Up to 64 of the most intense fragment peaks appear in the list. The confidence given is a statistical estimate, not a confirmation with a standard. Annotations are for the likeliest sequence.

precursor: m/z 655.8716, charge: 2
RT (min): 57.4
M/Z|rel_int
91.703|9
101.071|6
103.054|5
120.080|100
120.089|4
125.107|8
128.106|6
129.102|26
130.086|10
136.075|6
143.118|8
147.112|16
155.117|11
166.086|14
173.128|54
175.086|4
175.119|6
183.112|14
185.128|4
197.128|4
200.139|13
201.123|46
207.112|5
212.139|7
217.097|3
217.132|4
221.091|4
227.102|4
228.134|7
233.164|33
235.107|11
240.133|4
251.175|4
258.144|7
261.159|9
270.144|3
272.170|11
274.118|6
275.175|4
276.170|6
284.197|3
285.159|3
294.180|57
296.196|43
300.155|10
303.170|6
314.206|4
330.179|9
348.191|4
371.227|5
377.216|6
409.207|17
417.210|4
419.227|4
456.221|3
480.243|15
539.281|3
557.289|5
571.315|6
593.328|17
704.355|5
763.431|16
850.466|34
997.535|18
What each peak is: 147.11 y_1 +K; 294.18 y_2 +F; 409.21 y_3 +D; 480.24 y_4 +A; 593.33 y_5 +L; 763.43 y_7 +GI; 850.47 y_8 +S; 997.54 y_9 +F; 201.12 b_2 +LS; 314.21 b_3 +I; 129.10 y_1-H2O; 130.09 y_1-NH3; 276.17 y_2-H2O; 183.11 b_2-H2O; 296.20 b_3-H2O; 173.13 a_2; 185.13 int(LA); 207.11 int(FS-CO); 217.10 int(FS-H2O); 233.16 int(IF-CO); 235.11 int(FS); 240.13 int(SGI-H2O); 258.14 int(SGI); 261.16 int(IF); 284.20 int(GIL); 300.16 int(LAD); 330.18 int(SIF-H2O); 348.19 int(SIF); 371.23 int(SGIL); 120.08 immonium F
Peptide matches:
1. LSIFSGILADFK 0.99
Mods: none | Bond coverage: 9 of 11 | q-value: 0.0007 | Observed mass: 1309.729 Da | Stretches of unproven order: L1-S2, G6-I7

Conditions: Runs compare knockout and wild-type samples across two acquisition batches. The later batch pairs liver and lung samples from individual knockout and wild-type animals; the earlier batch splits samples into H and L groups. For digestion, trypsin was used. Fragmented by HCD.